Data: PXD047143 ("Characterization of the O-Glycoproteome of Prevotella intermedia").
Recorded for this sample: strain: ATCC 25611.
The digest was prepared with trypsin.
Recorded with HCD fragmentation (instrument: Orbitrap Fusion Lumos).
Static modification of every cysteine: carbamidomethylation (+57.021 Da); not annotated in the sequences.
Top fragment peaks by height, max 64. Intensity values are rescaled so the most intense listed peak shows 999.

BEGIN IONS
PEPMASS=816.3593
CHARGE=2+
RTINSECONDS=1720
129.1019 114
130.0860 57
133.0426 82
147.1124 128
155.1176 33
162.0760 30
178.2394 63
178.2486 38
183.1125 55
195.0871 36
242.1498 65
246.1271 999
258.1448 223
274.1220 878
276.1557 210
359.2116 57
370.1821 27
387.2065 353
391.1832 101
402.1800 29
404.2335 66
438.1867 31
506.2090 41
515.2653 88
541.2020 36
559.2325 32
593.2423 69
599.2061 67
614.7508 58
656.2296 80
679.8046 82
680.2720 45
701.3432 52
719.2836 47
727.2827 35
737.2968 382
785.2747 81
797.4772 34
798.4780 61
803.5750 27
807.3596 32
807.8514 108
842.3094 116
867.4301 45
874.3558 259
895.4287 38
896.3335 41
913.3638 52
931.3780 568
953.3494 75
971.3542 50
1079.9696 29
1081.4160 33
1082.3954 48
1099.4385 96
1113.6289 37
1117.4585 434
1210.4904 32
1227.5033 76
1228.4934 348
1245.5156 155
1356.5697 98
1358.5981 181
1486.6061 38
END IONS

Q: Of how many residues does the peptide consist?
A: Number of residues: 14.

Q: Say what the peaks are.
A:
y1: 147.1124
y2: 276.1557
y3: 391.1832
y4: 506.2090
y5: 593.2423
y6: 680.2720
y7: 737.2968
y8: 874.3558
y9: 931.3780
y10: 1117.4585
y10(2+): 559.2325
y11: 1245.5156
y12: 1358.5981
y12(2+): 679.8046
b2: 274.1220
b3: 387.2065
b4: 515.2653
b5: 701.3432
b7: 895.4287
b12: 1356.5697
y1-H2O: 129.1019
y1-NH3: 130.0860
y2-H2O: 258.1448
y7-H2O: 719.2836
y9-H2O: 913.3638
y10-H2O: 1099.4385
y11-H2O: 1227.5033
y11-NH3: 1228.4934
y11-NH3(2+): 614.7508
a1: 133.0426
a2: 246.1271
a3: 359.2116
a7: 867.4301
parent-H2O(2+): 807.3596
parent-NH3(2+): 807.8514
int. GH: 195.0871
int. IQ: 242.1498
int. WGHG: 438.1867

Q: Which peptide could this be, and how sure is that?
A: {"CLIQWGHGSSDDEK": "99%"}